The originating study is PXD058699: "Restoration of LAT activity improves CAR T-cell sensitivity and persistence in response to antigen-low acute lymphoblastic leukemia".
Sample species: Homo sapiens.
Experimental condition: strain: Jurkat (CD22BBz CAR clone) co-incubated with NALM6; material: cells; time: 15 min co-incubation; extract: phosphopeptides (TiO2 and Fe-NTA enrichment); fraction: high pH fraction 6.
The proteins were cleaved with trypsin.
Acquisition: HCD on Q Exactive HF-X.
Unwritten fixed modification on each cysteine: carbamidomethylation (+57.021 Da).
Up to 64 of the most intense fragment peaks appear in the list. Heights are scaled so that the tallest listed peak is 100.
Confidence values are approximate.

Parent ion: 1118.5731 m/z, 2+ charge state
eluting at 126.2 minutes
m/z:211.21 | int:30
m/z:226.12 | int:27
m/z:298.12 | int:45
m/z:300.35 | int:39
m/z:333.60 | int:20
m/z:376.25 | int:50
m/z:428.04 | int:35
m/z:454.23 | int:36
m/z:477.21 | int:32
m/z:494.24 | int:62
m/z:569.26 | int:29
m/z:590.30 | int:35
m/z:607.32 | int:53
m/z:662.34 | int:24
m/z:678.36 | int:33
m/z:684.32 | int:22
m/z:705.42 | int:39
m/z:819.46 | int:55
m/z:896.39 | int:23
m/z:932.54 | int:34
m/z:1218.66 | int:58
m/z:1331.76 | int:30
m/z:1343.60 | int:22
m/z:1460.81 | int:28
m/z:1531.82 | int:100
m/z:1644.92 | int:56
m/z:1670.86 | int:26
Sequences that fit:
1. NS(+79.97)NPVIAELSQAINSGTLLSK, 0.90
Modifications: phosphorylation on S2
Calculated mass: 2235.1148 Da
Precursor error: +7.5 ppm
Matched intensity: 57%
Cleavages seen: 8 of 20
Protein: Phosphatase and actin regulator 4 (PHACTR4, Q8IZ21)
Protein positions: 269-289
Species: Homo sapiens
Observed mass: 2235.132 Da
Residues whose order the peaks leave open: N1-V5, S10-A12, S15-K21
Matched peaks: 298.12 (b3-H3PO4) | 494.24 (b5-H3PO4) | 607.32 (b6-H3PO4) | 678.36 (b7-H3PO4) | 705.42 (y7) | 819.46 (y8) | 932.54 (y9) | 1218.66 (y12) | 1331.76 (y13) | 1460.81 (y14) | 1531.82 (y15) | 1644.92 (y16)